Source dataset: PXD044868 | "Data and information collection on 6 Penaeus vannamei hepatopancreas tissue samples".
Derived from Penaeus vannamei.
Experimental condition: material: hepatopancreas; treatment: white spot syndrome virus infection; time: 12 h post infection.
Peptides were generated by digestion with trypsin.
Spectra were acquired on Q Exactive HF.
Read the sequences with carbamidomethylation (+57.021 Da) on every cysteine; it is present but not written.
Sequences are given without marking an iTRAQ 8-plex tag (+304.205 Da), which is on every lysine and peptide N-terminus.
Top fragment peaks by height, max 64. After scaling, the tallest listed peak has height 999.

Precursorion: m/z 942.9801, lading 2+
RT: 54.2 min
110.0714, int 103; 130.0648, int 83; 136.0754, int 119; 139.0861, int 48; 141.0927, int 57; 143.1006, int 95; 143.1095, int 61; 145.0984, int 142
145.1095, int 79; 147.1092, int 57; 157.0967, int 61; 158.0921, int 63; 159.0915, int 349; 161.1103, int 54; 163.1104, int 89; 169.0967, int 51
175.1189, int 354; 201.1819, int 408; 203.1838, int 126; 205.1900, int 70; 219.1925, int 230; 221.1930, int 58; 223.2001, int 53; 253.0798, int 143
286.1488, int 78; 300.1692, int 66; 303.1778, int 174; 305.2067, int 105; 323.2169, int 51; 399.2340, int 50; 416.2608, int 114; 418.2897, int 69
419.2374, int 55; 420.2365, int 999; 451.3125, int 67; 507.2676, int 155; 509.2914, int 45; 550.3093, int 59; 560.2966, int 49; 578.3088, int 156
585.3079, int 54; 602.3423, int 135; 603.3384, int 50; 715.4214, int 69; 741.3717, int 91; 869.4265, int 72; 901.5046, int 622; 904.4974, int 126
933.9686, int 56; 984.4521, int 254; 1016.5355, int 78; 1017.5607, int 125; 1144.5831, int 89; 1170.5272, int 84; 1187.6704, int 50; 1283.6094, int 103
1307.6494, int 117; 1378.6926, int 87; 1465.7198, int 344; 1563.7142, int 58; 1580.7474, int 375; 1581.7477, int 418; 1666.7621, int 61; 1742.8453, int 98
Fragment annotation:
b1: 420.2365
y7: 901.5046
y1: 175.1189
imm. W: 159.0915
y12: 1465.7198
b6: 984.4521
y3: 303.1778
b3: 578.3088
b2: 507.2676
y5: 602.3423
imm. Y: 136.0754
y10: 1307.6494
y4: 416.2608
b8: 1283.6094
b4: 741.3717
y9: 1144.5831
y11: 1378.6926
b7: 1170.5272
y3-NH3: 286.1488
y8: 1016.5355
b5: 869.4265
y6: 715.4214
int. WL: 300.1692
y1-NH3: 158.0921
a3: 550.3093
p-H2O 2+: 933.9686
y5-NH3: 585.3079
y4-NH3: 399.2340
b3-H2O: 560.2966
Top candidate: N[Deamidated]SAYQDWLWIGAR 0.99
Molecular formula: C80[13C]7H125N22[15N]O24
Calculated monoisotopic mass: 1883.9473 Da
Precursor error: -0.9 ppm
Explained intensity: 57%
Bonds covered: 11 of 12
Source protein: C-type lectin (C7M84_002444, A0A3R7MK47)
Neutral mass: 1883.946 Da
Order not fixed by the main ion series: G11-A12